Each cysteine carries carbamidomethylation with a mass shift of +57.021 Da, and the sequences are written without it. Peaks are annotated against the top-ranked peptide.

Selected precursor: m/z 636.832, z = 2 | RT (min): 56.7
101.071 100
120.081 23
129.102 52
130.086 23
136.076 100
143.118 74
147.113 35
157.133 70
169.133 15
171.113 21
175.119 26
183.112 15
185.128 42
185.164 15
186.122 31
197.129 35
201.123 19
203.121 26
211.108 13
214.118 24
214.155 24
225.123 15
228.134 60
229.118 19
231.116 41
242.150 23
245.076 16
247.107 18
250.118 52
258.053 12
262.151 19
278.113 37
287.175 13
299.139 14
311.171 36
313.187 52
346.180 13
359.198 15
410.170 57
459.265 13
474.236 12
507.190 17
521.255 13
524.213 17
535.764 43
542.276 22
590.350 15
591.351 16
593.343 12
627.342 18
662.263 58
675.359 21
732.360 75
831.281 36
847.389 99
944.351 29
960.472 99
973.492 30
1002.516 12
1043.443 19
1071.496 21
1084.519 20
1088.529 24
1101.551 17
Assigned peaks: {"immonium Q": 101.071, "a2": 157.133, "y1": 175.119, "b2": 185.128, "b3": 313.187, "y3": 346.180, "y4": 459.265, "y10-H2O^2": 535.764, "y7": 732.360, "y8": 847.389, "y9": 960.472, "y10-NH3": 1071.496, "y10": 1088.529}
ID: ALQLDGSELNGR - secure
Elemental formula: C52H89N17O20; Share of listed intensity explained: 33%; Bond coverage: 7 of 11; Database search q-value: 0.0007; Neutral mass: 1271.649 Da; Order not shown by the fragments: A1-L2, G6-E8, N10-G11

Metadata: Taxon: Marchantia polymorpha. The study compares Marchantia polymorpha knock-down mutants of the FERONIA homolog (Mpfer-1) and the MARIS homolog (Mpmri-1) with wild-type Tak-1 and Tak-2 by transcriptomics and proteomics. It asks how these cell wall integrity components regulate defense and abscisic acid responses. Experimental condition: run type: fraction series; material: thallus with rhizoids; pooled conditions: Tak-1, Tak-2, Mpfer-1, Mpmri-1; extract: strong cation exchange fractionation; fraction: SCX fraction 5. The digesting enzyme was trypsin. The fragmentation method was HCD, and the measurements were made on Q Exactive Plus.